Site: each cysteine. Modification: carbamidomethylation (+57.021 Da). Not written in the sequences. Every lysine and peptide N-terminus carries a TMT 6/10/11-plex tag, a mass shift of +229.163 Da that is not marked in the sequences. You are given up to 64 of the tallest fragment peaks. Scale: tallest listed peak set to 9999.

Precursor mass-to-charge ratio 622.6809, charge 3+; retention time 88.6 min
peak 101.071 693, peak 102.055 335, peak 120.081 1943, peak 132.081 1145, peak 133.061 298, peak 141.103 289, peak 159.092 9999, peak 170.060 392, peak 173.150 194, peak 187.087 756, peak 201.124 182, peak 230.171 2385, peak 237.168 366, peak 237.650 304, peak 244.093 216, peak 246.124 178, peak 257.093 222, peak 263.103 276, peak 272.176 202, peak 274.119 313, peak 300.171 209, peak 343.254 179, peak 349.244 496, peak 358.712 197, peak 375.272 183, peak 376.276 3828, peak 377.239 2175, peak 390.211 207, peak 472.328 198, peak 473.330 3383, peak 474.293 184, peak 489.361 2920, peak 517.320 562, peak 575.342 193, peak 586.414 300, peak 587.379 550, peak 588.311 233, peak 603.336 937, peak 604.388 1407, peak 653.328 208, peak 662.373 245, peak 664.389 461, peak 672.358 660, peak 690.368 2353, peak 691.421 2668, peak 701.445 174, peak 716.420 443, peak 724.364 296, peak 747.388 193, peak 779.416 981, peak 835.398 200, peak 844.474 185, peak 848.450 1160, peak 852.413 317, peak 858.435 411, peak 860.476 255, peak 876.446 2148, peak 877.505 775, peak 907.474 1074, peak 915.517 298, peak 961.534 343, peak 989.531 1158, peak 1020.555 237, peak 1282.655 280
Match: FPESWLWSDIK, 99%
Mods: only the fixed ones | Calculated monoisotopic mass: 1865.0129 Da | Mass error: +4.3 ppm | Cleavages seen: 10 of 10 | Observed mass: 1865.021 Da | Order not shown by the fragments: none
Assignments: [(376.276, "y1+"), (489.361, "y2+"), (604.388, "y3+"), (691.421, "y4+"), (877.505, "y5+"), (377.239, "b1+"), (474.293, "b2+"), (603.336, "b3+"), (690.368, "b4+"), (876.446, "b5+"), (989.531, "b6+"), (860.476, "y5-NH3+"), (672.358, "b4-H2O+"), (858.435, "b5-H2O+"), (349.244, "a1+"), (575.342, "a3+"), (662.373, "a4+"), (848.450, "a5+"), (961.534, "a6+"), (246.124, "internal-SW-CO"), (272.176, "internal-WL-CO"), (274.119, "internal-SW"), (300.171, "internal-WL"), (102.055, "immonium E"), (120.081, "immonium F"), (159.092, "immonium W"), (230.171, "tag ion")]

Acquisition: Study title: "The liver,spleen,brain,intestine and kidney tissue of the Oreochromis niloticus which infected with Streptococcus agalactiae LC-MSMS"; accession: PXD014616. The sample originates from Oreochromis niloticus niloticus. Experimental condition: fraction: 5. The peptides come from proteins digested with trypsin. Peptides were fragmented with HCD and the spectra were recorded on Q Exactive.